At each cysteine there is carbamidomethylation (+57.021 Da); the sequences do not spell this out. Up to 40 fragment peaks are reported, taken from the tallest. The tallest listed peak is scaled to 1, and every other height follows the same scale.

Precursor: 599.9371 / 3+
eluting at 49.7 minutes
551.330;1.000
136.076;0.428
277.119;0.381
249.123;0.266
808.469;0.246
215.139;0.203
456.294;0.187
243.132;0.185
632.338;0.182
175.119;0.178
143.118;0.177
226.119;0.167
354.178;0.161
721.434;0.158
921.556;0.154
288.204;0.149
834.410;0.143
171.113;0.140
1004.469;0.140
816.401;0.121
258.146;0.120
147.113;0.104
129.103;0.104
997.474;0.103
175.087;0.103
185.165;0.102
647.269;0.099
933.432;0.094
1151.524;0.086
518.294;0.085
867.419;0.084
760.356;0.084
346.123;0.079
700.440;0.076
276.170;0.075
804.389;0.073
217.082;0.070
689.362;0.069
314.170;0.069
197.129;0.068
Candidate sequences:
  VAMSEEFAEDYEHLK, 99%
Molecular formula: C79H116N18O28S
Monoisotopic mass: 1796.7927 Da
Error: -1.8 ppm
Bonds covered: 7 of 14
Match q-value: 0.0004
Stretches of unproven order: V1-A2, M3-E6, Y11-L14
Assigned peaks: 147.11 y1 +K | 689.36 y5 | 804.39 y6 +D | 933.43 y7 +E | 1004.47 y8 +A | 171.11 b2 +VA | 647.27 b6 | 129.10 y1-H2O | 143.12 a2 | 346.12 internal SEE | 136.08 immonium Y

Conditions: Digestion: trypsin. Ion dissociation was performed by HCD.